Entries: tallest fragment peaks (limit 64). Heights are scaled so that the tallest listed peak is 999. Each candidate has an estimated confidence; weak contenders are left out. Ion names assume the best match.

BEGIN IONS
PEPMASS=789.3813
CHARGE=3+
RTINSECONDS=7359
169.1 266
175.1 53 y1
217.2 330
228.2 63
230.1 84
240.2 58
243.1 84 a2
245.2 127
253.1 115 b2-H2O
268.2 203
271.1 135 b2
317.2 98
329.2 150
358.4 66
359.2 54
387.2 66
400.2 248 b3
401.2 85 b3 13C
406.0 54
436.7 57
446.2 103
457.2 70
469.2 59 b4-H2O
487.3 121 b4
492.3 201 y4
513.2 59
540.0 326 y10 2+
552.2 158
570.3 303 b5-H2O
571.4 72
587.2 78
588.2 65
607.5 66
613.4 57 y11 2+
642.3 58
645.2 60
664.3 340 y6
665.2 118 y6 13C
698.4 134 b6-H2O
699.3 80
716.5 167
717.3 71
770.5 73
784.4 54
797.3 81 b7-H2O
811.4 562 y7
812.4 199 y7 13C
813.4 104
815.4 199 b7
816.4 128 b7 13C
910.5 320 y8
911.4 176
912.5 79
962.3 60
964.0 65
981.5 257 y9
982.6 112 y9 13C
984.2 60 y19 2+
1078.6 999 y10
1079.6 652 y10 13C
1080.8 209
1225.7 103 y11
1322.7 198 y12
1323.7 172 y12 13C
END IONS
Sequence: (+42.01)-VEESTQVGGDPFPAVFGDFLGR
Probability: 0.85
Other possibilities: nothing close
Formula: C107H156N26O35; Theoretical neutral mass: 2365.1226 Da; Error: -0.2 ppm; Explained intensity: 64%; Order not shown by the fragments: V1-E2, T5-V7, G8-D10, G17-D18, F19-G21

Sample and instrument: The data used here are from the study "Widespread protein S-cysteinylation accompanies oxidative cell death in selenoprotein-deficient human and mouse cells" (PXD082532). The study covers Homo sapiens and Mus musculus. Recorded for this sample: extract: in-gel tryptic digest. Digestion of the proteins employed trypsin. Fragmentation: HCD; instrument: Orbitrap Fusion Lumos. Low-resolution MS/MS; allow 0.5 m/z on fragment masses.